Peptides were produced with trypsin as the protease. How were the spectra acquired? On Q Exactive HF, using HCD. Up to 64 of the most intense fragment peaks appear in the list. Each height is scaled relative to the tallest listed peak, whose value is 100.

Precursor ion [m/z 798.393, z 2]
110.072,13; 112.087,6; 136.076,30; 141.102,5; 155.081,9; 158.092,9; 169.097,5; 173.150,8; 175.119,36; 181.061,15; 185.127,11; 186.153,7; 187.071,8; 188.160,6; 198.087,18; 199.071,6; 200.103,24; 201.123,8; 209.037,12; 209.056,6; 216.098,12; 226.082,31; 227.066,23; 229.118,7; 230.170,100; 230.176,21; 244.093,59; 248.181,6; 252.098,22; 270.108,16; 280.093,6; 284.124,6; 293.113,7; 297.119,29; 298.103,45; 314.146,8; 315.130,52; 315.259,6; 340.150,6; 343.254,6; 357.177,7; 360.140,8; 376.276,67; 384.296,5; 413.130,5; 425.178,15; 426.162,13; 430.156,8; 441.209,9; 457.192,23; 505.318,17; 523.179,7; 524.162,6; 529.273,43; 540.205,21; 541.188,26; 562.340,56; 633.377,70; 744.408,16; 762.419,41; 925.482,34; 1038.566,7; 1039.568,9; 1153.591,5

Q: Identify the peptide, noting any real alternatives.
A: QDAQDLYEAGEK(tmt) (almost certain)

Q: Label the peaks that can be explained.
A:
376.276 → y1 +K(tmt)
505.318 → y2 +E
562.340 → y3 +G
633.377 → y4 +A
762.419 → y5 +E
925.482 → y6 +Y
1038.566 → y7 +L
1153.591 → y8 +D
244.093 → b2 +QD
315.130 → b3 +A
744.408 → y5-H2O
226.082 → b2-H2O
227.066 → b2-NH3
297.119 → b3-H2O
298.103 → b3-NH3
425.178 → b4-H2O
426.162 → b4-NH3
540.205 → b5-H2O
541.188 → b5-NH3
216.098 → a2
187.071 → int. DA
200.103 → int. AQ
201.123 → int. DL-CO
229.118 → int. DL
293.113 → int. YE
357.177 → int. QDL
430.156 → int. DAQD
136.076 → Y immonium
230.170 → tag ion
1039.568 → y7 13C

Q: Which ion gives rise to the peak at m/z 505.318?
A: m/z 505.318 is identified as y2, representing the last 2 residues (EK), charge 1+.

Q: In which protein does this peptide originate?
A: Annexin A4 (ANXA4, P09525), residues 173 to 184.

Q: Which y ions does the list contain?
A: y1, y2, y3, y4, y5, y6, y7 and y8.

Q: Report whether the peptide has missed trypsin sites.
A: None.